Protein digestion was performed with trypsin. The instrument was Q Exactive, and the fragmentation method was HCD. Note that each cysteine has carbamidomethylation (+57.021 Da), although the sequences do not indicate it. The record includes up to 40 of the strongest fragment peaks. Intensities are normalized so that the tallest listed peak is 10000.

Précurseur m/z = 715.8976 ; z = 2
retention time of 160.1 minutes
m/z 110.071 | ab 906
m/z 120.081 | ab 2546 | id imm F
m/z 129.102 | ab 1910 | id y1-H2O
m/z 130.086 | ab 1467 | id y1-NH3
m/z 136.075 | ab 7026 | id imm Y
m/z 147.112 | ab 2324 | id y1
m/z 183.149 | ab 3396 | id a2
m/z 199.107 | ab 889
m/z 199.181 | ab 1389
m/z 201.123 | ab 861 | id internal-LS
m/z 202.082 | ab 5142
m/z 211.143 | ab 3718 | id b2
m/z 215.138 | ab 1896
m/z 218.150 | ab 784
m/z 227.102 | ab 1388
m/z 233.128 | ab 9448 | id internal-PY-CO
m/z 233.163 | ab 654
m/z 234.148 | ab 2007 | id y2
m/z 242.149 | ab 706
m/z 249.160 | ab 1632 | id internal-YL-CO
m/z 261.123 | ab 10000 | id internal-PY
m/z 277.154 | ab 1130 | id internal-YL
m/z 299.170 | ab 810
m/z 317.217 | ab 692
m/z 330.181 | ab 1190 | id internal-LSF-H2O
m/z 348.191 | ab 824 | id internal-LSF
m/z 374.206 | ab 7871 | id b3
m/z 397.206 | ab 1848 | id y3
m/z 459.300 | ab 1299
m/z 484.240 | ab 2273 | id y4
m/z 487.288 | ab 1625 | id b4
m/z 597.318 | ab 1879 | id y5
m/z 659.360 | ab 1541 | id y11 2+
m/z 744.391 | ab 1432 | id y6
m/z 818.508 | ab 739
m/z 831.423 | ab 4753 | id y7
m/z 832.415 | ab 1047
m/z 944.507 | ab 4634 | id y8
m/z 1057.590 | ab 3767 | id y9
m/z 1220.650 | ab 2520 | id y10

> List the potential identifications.
  IPYLLSFLSYSK	0.99